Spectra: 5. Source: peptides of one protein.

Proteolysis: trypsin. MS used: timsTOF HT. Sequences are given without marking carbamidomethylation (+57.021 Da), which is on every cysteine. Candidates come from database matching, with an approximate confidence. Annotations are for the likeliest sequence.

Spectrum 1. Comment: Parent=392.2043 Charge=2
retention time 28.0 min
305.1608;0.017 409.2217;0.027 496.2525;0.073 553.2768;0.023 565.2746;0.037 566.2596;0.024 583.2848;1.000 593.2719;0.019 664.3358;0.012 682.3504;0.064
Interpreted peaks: 305.1608 -> y2-NH3 | 409.2217 -> y3 | 496.2525 -> y4 | 565.2746 -> y5-H2O | 566.2596 -> y5-NH3 | 583.2848 -> y5 | 664.3358 -> y6-H2O | 682.3504 -> y6
Candidate: TVSSSFR [99%]

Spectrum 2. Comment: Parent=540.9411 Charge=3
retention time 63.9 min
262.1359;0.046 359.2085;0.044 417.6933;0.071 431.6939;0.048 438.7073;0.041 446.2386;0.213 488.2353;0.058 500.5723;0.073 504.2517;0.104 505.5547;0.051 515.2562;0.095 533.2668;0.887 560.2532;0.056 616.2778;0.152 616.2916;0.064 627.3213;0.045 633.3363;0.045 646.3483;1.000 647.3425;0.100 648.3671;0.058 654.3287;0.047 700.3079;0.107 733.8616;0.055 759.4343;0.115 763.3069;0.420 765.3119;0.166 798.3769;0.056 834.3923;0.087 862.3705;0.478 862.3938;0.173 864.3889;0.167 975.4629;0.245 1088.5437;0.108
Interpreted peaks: 359.2085 -> y3 | 431.6939 -> b7²⁺ | 446.2386 -> y4 | 488.2353 -> b8²⁺ | 515.2562 -> y5-H2O | 533.2668 -> y5 | 616.2778 -> b5 | 646.3483 -> y6 | 759.4343 -> y7 | 763.3069 -> b6 | 798.3769 -> b7-CH4SO | 862.3705 -> b7 | 975.4629 -> b8 | 1088.5437 -> b9
Candidate: KDWEGM[Oxidation]VLLSSSPR [99%]

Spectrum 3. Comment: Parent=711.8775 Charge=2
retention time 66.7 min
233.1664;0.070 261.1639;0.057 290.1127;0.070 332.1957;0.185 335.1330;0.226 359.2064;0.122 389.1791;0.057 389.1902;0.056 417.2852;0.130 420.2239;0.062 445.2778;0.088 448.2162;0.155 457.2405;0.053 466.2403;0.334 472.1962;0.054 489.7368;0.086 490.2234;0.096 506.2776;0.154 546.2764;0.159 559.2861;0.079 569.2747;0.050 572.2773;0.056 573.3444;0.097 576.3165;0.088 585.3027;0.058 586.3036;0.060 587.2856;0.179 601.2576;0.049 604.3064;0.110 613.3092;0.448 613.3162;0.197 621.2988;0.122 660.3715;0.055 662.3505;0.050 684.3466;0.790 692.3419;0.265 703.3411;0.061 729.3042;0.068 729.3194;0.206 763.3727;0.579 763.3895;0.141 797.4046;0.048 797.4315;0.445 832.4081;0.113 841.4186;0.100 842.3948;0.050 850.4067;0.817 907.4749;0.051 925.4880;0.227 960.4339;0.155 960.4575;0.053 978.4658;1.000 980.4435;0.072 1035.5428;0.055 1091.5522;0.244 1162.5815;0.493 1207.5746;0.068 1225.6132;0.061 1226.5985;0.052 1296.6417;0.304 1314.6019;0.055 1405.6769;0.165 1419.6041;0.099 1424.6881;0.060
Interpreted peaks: 233.1664 -> a2 | 261.1639 -> b2 | 332.1957 -> b3 | 359.2064 -> y3 | 417.2852 -> a4 | 445.2778 -> b4 | 489.7368 -> y9²⁺ | 506.2776 -> y4 | 546.2764 -> y10²⁺ | 573.3444 -> b5 | 621.2988 -> y5 | 660.3715 -> b6 | 692.3419 -> y6 | 763.3727 -> y7 | 832.4081 -> y8-H2O | 850.4067 -> y8 | 960.4575 -> y9-H2O | 978.4658 -> y9 | 1091.5522 -> y10 | 1162.5815 -> y11
Candidate: FIAIQSAADFPSR [99%]

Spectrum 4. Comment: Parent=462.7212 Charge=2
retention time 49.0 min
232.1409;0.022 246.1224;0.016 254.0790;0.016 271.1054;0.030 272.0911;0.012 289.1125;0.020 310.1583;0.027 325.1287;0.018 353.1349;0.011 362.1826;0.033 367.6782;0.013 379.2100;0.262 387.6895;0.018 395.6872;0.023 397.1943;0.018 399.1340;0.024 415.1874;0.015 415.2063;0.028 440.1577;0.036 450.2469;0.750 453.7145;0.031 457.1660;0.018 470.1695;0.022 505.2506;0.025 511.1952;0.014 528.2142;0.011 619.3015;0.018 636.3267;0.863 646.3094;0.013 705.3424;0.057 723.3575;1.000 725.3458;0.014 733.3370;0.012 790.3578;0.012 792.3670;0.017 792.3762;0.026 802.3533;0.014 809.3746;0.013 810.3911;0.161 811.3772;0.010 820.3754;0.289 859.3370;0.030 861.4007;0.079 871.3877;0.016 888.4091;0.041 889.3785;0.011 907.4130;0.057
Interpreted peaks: 232.1409 -> y2 | 271.1054 -> b3-H2O | 272.0911 -> b3-NH3 | 289.1125 -> b3 | 362.1826 -> y6²⁺ | 379.2100 -> y3 | 450.2469 -> y4 | 453.7145 -> precursor-H2O²⁺ | 619.3015 -> y5-NH3 | 636.3267 -> y5 | 705.3424 -> y6-H2O | 723.3575 -> y6 | 792.3762 -> y7-H2O | 810.3911 -> y7
Candidate: NSSWAFGR [99%]

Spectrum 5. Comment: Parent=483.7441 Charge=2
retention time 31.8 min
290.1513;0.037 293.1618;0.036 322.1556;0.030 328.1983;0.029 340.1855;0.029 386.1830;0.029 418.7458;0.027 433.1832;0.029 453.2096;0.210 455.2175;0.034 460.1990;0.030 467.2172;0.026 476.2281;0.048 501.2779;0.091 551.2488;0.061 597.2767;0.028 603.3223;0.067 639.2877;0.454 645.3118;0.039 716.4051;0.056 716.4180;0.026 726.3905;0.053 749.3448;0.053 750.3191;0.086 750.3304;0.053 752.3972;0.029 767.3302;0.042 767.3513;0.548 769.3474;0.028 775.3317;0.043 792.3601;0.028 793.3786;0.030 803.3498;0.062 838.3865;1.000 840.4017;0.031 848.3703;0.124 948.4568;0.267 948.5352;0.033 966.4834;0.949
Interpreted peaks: 290.1513 -> y2 | 328.1983 -> b3 | 386.1830 -> int AQW | 453.2096 -> y3 | 639.2877 -> y4 | 749.3448 -> y5-H2O | 750.3191 -> y5-NH3 | 767.3513 -> y5 | 775.3317 -> b6-NH3 | 792.3601 -> b6 | 838.3865 -> y6 | 966.4834 -> precursor
Candidate: KAQWYDR [99%]

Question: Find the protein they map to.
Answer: Uncharacterized protein (A0A6M4B741, Pseudomonas phage).

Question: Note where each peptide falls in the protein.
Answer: KAQWYDR (31-37), NSSWAFGR (81-88), KDWEGMVLLSSSPR (188-201), FIAIQSAADFPSR (284-296), TVSSSFR (339-345).

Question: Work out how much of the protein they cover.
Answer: Coverage = 49/504 residues = 10%.